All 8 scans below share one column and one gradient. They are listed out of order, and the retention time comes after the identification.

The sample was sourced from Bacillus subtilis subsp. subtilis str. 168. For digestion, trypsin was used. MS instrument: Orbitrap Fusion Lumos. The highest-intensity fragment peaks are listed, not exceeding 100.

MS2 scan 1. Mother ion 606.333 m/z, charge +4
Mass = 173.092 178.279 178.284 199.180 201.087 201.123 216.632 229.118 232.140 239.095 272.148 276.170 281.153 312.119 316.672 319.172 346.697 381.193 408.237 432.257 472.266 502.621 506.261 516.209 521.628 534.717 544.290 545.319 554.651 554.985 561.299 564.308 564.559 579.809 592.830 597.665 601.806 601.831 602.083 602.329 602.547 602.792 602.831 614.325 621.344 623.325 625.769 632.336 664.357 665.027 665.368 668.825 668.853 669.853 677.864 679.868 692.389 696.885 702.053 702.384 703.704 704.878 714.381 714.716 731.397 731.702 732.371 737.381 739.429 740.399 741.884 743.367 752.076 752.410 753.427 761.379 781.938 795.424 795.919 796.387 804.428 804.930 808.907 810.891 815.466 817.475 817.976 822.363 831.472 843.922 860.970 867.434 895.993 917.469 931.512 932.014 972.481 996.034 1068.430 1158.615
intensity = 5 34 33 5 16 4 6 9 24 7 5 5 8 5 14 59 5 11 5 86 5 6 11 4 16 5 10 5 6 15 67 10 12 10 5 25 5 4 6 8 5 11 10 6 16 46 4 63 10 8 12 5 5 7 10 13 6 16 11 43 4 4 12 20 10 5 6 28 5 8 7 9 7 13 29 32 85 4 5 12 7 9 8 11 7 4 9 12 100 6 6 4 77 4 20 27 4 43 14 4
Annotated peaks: 831.472 b_15(2+), 432.257 y_4, 781.938 b_14(2+), 895.993 b_16(2+), 561.299 y_5, 632.336 y_6, 319.172 y_3, 996.034 b_18(2+), 702.384 b_6, 761.379 y_7, 753.427 b_13(2+), 932.014 b_17(2+) isotope, 597.665 b_16(3+), 232.140 y_2, 931.512 b_17(2+), 621.344 b_17(3+), 521.628 b_14(3+), 201.087 internal EA, 696.885 b_12(2+), 316.672 y_6(2+), 702.053 b_19(3+), 381.193 y_7(2+), 506.261 b_4, 731.397 y_14-H2O(2+), 579.809 y_11(2+), 664.357 b_18(3+), 804.930 y_15(2+) isotope, 229.118 internal VE, 743.367 y_7-H2O, 740.399 y_14(2+), 602.329 parent-H2O(4+) 2nd isotope, 281.153 y_5(2+), 815.466 b_7, 804.428 y_15(2+), 614.325 y_6-H2O, 860.970 y_16(2+), 502.621 b_13(3+), 602.083 parent-H2O(4+) isotope, 216.632 y_4(2+), 554.651 b_15(3+), 795.919 y_15-NH3(2+), 276.170 b_2, 173.092 internal EA-CO, 472.266 b_8(2+), 408.237 b_7(2+), 272.148 y_5-H2O(2+), 917.469 y_9, 795.424 y_15-H2O(2+), 201.123 internal LS, 704.878 y_13(2+), 1158.615 y_11, 601.831 parent-H2O(4+)
Best match: KFTEPVIQALHQLGVEAELSGR (confidence 99%)
Retention time: 71.5 min

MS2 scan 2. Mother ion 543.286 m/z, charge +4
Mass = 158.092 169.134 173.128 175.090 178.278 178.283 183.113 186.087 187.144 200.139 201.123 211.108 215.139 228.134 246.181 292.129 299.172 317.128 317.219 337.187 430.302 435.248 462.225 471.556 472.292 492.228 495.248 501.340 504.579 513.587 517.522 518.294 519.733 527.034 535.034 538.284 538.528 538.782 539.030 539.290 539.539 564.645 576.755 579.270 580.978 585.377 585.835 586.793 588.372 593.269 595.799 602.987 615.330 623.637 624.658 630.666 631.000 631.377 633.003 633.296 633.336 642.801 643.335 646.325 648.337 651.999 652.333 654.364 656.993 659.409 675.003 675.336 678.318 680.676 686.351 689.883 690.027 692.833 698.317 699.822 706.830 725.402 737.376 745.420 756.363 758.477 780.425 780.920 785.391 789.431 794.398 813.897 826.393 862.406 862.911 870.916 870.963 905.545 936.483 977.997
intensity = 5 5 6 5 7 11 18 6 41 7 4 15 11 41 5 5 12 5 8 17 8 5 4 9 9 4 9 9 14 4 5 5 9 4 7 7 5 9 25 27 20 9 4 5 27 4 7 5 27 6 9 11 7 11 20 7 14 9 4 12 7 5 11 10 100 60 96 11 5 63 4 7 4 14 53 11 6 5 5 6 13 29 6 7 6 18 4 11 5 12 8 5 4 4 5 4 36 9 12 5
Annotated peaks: 648.337 y_18(3+), 659.409 y_7, 686.351 y_19(3+), 228.134 b_2, 870.963 y_16(2+), 725.402 y_14(2+), 588.372 y_6, 580.978 y_16(3+), 539.030 parent-NH3(4+), 624.658 y_17(3+), 758.477 y_8, 211.108 b_2-NH3, 504.579 b_13(3+), 706.830 b_12(2+), 936.483 y_17(2+), 299.172 b_3, 633.296 b_11(2+), 789.431 y_15(2+), 689.883 y_13(2+), 654.364 y_12(2+), 780.920 y_15-NH3(2+), 538.782 parent-H2O(4+), 501.340 y_5, 471.556 b_12(3+), 905.545 y_9, 430.302 y_4, 317.219 y_3, 585.835 y_11(2+), 200.139 a_2, 756.363 b_13(2+), 186.087 internal NA, 317.128 internal NAM, 246.181 y_2, 698.317 b_12-NH3(2+), 292.129 internal YQ, 862.911 b_16-NH3(2+) isotope, 158.092 internal NA-CO, 826.393 b_15-H2O(2+), 492.228 b_9-NH3(2+), 870.916 b_16(2+), 780.425 y_15-H2O(2+), 862.406 b_16-NH3(2+)
Best match: LNAMYQAAHHQFVASALAVK (confidence 99%)
Retention time: 44.5 min

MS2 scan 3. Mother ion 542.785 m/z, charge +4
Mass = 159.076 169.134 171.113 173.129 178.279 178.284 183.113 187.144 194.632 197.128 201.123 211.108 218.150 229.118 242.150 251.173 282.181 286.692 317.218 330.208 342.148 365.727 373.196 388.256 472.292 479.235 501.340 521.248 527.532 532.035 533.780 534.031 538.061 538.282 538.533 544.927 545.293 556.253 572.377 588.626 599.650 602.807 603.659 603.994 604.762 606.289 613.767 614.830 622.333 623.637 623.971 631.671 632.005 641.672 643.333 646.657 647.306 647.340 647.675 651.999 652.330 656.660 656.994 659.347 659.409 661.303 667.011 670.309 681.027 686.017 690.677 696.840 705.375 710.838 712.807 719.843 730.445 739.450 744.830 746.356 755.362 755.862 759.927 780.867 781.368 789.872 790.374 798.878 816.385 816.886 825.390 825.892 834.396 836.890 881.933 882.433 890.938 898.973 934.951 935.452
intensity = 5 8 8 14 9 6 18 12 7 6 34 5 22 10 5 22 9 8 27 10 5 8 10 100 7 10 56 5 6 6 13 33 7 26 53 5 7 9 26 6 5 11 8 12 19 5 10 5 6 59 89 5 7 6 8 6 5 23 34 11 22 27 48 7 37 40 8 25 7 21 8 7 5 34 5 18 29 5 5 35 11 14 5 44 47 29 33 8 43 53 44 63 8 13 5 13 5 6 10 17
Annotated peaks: 388.256 y_4, 825.892 b_15-H2O(2+) isotope, 501.340 y_5, 538.533 parent-NH3(4+), 825.390 b_15-H2O(2+), 661.303 b_11-H2O(2+), 659.409 y_7, 746.356 b_13-H2O(2+), 710.838 b_12-H2O(2+), 647.675 y_18(3+) isotope, 201.123 a_2, 790.374 b_14-H2O(2+) isotope, 789.872 b_14-H2O(2+), 730.445 y_8, 317.218 y_3, 538.282 parent-H2O(4+), 572.377 y_6, 670.309 b_11(2+), 647.340 y_18(3+), 218.150 y_2, 251.173 y_5(2+), 604.762 b_10-H2O(2+), 719.843 b_12(2+), 755.862 b_13(2+) isotope, 882.433 b_16-NH3(2+), 603.994 y_17(3+) isotope, 755.362 b_13(2+), 330.208 y_7(2+), 613.767 b_10(2+), 229.118 b_2, 798.878 b_14(2+), 171.113 internal VA, 603.659 y_17(3+), 834.396 b_15(2+), 365.727 y_8(2+), 286.692 y_6(2+), 194.632 y_4(2+), 342.148 b_3-H2O, 211.108 b_2-H2O, 881.933 b_16-H2O(2+), 242.150 internal AVA, 159.076 internal AS, 890.938 b_16(2+)
Best match: EVMYQTAHHELVASALAVAK (confidence 99%)
Retention time: 46.7 min

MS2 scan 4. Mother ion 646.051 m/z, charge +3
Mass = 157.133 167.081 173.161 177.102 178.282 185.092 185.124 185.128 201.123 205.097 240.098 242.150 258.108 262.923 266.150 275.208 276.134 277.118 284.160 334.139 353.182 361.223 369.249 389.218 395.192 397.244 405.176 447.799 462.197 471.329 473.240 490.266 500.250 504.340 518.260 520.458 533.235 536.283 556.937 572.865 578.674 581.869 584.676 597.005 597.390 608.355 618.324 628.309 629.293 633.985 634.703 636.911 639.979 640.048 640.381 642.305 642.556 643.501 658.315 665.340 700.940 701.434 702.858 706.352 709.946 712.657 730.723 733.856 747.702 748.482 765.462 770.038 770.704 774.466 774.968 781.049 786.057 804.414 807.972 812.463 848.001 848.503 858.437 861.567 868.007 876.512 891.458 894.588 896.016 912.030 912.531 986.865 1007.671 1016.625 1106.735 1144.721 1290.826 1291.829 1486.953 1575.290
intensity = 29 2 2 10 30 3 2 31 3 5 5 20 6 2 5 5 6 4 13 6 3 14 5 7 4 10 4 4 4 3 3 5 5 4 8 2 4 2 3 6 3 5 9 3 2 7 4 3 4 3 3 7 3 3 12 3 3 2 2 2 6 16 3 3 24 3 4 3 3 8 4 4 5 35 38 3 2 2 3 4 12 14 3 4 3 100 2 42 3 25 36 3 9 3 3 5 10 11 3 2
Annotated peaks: 876.512 y_16(2+), 894.588 y_8, 774.968 y_14(2+) isotope, 912.531 y_17(2+) isotope, 774.466 y_14(2+), 185.128 b_2, 157.133 a_2, 912.030 y_17(2+), 709.946 y_13(2+), 242.150 b_3, 701.434 y_13-NH3(2+), 848.503 y_15(2+) isotope, 361.223 a_4, 284.160 internal PSV, 640.381 parent-NH3(3+), 848.001 y_15(2+), 1291.829 y_12 isotope, 177.102 internal GF-CO, 1290.826 y_12, 397.244 internal PSVL, 584.676 y_16(3+), 1007.671 y_9, 518.260 b_5, 389.218 b_4, 608.355 y_17(3+), 636.911 y_12-H2O(2+), 276.134 internal AGF, 700.940 y_13-H2O(2+), 334.139 internal GFE, 258.108 internal EQ, 275.208 y_2, 266.150 internal PSV-H2O, 500.250 b_5-H2O, 240.098 internal EQ-H2O, 490.266 a_5, 205.097 internal GF, 765.462 y_14-H2O(2+), 504.340 y_9(2+), 447.799 y_8(2+), 462.197 internal GFEQ, 629.293 b_6-NH3, 405.176 internal FEQ, 277.118 internal FE, 640.048 parent-H2O(3+), 471.329 y_4, 628.309 b_6-H2O, 185.092 internal PS, 1106.735 y_10, 597.390 y_11(2+), 167.081 internal PS-H2O
Best match: LAGFEQPSVLPGRLPVKK (confidence 99%)
Retention time: 45.3 min

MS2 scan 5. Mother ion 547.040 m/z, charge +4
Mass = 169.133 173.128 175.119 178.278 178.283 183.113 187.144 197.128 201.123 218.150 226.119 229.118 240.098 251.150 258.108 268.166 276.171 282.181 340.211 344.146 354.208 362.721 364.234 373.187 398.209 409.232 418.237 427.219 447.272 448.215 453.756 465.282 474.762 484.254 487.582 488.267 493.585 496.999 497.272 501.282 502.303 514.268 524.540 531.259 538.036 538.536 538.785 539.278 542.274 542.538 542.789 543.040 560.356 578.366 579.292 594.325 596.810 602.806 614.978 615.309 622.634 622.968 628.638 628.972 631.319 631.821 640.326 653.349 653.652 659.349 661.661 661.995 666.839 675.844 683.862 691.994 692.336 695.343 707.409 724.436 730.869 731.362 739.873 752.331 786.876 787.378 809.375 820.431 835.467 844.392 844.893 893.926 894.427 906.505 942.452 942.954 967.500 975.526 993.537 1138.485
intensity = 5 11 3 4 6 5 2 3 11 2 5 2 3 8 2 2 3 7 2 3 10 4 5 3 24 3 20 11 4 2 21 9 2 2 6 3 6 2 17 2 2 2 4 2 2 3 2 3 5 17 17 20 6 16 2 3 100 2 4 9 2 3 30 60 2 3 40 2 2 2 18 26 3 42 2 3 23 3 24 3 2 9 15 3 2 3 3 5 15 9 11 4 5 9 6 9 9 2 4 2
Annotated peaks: 596.810 y_10(2+), 675.844 y_12(2+), 640.326 y_11(2+), 707.409 b_6, 398.209 y_10(3+), 692.336 y_6, 453.756 b_8(2+), 418.237 b_7(2+), 543.040 parent-NH3(4+) isotope, 497.272 b_9(2+), 542.538 parent-H2O(4+), 542.789 parent-NH3(4+), 578.366 b_5, 739.873 y_13(2+), 835.467 b_7, 427.219 y_11(3+), 354.208 b_6(2+), 967.500 y_8, 906.505 b_8, 465.282 b_4, 731.362 y_13-NH3(2+), 251.150 b_2, 560.356 b_5-H2O, 493.585 y_13(3+), 226.119 internal PQ, 820.431 y_7, 364.234 b_3, 993.537 b_9, 447.272 b_4-H2O, 175.119 y_1, 276.171 internal FK, 539.278 y_9-H2O(2+), 240.098 internal EQ-H2O, 488.267 b_9-H2O(2+), 373.187 internal PQF, 409.232 b_7-H2O(2+), 666.839 y_12-H2O(2+), 258.108 internal EQ, 501.282 internal PQFK, 484.254 y_8(2+), 975.526 b_9-H2O, 730.869 y_13-H2O(2+), 448.215 y_4, 631.319 y_11-H2O(2+)
Best match: IHITLEQASPQFKPFTGDR (confidence 99%)
Retention time: 50.6 min

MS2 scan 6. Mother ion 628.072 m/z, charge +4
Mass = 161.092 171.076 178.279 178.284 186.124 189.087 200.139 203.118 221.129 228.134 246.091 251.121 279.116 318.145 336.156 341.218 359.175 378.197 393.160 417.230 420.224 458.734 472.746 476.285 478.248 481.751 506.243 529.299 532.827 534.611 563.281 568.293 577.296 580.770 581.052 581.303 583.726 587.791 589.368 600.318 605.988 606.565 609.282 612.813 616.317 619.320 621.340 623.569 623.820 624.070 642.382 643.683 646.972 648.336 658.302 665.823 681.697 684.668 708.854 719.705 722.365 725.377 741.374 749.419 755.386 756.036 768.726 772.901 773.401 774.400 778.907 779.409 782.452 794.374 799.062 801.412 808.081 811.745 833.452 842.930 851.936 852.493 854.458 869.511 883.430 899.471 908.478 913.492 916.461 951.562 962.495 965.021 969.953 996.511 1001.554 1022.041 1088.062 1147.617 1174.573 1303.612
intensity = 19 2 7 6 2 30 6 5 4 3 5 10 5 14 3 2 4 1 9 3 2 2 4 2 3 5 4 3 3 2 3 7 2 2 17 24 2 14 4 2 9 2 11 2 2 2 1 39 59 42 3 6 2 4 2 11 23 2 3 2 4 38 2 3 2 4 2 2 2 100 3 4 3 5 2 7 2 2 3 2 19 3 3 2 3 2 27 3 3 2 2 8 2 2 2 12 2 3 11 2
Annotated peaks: 774.400 b_14(2+), 623.820 parent-NH3(4+), 624.070 parent-NH3(4+) isotope, 623.569 parent-H2O(4+), 725.377 y_19(3+), 189.087 b_2, 908.478 y_16(2+), 581.303 y_20(4+) isotope, 681.697 y_18(3+), 161.092 a_2, 851.936 y_15(2+), 581.052 y_20(4+), 587.791 y_10(2+), 318.145 b_3-H2O, 1022.041 y_18(2+), 1174.573 y_10, 251.121 internal FM-CO, 605.988 y_16(3+), 393.160 internal FMN, 965.021 y_17(2+), 568.293 y_15(3+), 801.412 y_14(2+), 643.683 y_17(3+), 200.139 internal NI-CO, 481.751 y_8(2+), 246.091 internal MN, 279.116 internal FM, 472.746 y_8-H2O(2+), 359.175 internal MNI, 506.243 internal FMNI, 648.336 y_5, 417.230 y_7(2+), 833.452 y_7, 336.156 b_3, 708.854 y_12(2+), 228.134 internal NI, 420.224 y_3, 534.611 y_14(3+), 899.471 y_16-H2O(2+), 808.081 y_21(3+), 1303.612 y_11, 962.495 y_8, 842.930 y_15-H2O(2+), 171.076 b_2-H2O, 773.401 y_13(2+) isotope, 186.124 internal GK, 341.218 internal NII, 772.901 y_13(2+)
Best match: STFMNIITGKLEPDEGKVEWSK (confidence 99%)
Retention time: 64.7 min

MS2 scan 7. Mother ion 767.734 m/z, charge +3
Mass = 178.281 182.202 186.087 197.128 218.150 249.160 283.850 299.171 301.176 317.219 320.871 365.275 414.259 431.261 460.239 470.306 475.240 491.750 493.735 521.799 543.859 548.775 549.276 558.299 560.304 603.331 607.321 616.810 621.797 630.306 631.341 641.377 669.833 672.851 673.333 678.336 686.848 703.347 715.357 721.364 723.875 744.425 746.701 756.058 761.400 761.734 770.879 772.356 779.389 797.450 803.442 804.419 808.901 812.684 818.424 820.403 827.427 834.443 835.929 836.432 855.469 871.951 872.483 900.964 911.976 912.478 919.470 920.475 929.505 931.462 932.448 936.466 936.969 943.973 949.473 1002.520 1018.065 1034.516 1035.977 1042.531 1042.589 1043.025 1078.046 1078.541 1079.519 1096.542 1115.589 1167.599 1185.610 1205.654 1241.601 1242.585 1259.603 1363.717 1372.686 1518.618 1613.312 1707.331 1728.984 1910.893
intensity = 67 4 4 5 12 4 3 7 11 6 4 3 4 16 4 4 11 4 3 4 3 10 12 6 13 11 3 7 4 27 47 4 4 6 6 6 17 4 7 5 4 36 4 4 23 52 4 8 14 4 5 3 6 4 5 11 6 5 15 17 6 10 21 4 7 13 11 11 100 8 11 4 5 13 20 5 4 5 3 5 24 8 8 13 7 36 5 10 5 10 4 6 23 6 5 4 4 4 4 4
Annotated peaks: 929.505 y_9, 761.734 parent-H2O(3+), 631.341 y_6, 744.425 y_7, 1096.542 b_9, 630.306 b_10(2+), 1042.589 y_10, 1259.603 b_10, 872.483 y_8, 949.473 b_8, 836.432 b_14(2+) isotope, 686.848 b_11(2+), 431.261 y_4, 835.929 b_14(2+), 779.389 b_13(2+), 560.304 y_5, 1078.541 b_9-H2O, 218.150 y_2, 549.276 b_9(2+) isotope, 475.240 b_8(2+), 603.331 y_11(2+), 932.448 b_8-NH3, 548.775 b_9(2+), 1205.654 y_11, 1078.046 b_19(2+), 1043.025 b_18(2+) isotope, 931.462 b_8-H2O, 715.357 b_12(2+), 299.171 internal LGQ, 1079.519 b_9-NH3, 1242.585 b_10-NH3, 317.219 y_3, 678.336 b_11-NH3(2+), 721.364 b_6, 1042.531 b_18(2+), 1372.686 b_11, 834.443 b_7, 770.879 b_13-NH3(2+), 621.797 b_10-NH3(2+), 521.799 y_10(2+), 1241.601 b_10-H2O, 186.087 internal GQ, 703.347 b_6-H2O, 607.321 b_5
Best match: QHVLENLDFYLGQLAENVAK (confidence 99%)
Retention time: 86.5 min

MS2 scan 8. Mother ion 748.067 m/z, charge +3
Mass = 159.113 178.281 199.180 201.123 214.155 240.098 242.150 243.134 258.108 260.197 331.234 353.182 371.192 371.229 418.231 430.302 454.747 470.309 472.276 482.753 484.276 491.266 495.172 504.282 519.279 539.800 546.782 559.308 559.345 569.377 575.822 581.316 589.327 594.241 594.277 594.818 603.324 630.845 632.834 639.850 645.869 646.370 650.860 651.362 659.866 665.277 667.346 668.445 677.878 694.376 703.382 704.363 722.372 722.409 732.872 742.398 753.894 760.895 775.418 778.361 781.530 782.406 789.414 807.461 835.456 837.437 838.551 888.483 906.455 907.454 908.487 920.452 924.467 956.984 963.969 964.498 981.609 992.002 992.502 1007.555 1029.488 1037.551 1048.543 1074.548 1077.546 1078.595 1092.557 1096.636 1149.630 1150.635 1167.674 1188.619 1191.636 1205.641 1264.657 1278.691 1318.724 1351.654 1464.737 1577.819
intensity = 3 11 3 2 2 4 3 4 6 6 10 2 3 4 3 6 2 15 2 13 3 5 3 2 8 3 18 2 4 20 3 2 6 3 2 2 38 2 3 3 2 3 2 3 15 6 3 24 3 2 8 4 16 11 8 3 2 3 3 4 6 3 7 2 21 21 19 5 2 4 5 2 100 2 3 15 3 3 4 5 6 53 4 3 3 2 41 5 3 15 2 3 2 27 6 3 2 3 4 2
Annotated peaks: 924.467 y_8, 1037.551 y_9, 1092.557 b_9, 603.324 b_10(2+), 1205.641 b_10, 835.456 b_7, 837.437 y_7, 546.782 b_9(2+), 722.372 b_6, 964.498 b_8, 1150.635 y_10, 659.866 b_11(2+), 482.753 b_8(2+), 722.409 y_6, 331.234 y_3, 703.382 b_12(2+), 519.279 y_9(2+), 430.302 y_4, 260.197 y_2, 258.108 internal EQ, 992.502 y_17-NH3(2+), 1048.543 b_18(2+), 559.345 y_5, 240.098 internal EQ-H2O, 371.229 b_3, 243.134 internal IE, 371.192 internal LEQ, 742.398 parent-NH3(3+), 418.231 b_7(2+), 495.172 internal SDYE, 992.002 b_17(2+), 639.850 y_11(2+), 760.895 b_13(2+), 575.822 y_10(2+), 242.150 internal QL, 1074.548 b_9-H2O, 1278.691 y_11, 484.276 internal LEQL, 1188.619 b_10-NH3, 651.362 b_11-H2O(2+) isotope, 1318.724 b_11, 630.845 y_11-H2O(2+), 906.455 y_8-H2O, 472.276 b_4, 650.860 b_11-H2O(2+), 807.461 a_7, 559.308 b_5, 201.123 internal IS, 353.182 internal LEQ-H2O, 694.376 b_12-H2O(2+), 214.155 internal QL-CO
Best match: KIETSYLEQLISDYEVAIK (confidence 99%)
Retention time: 90.6 min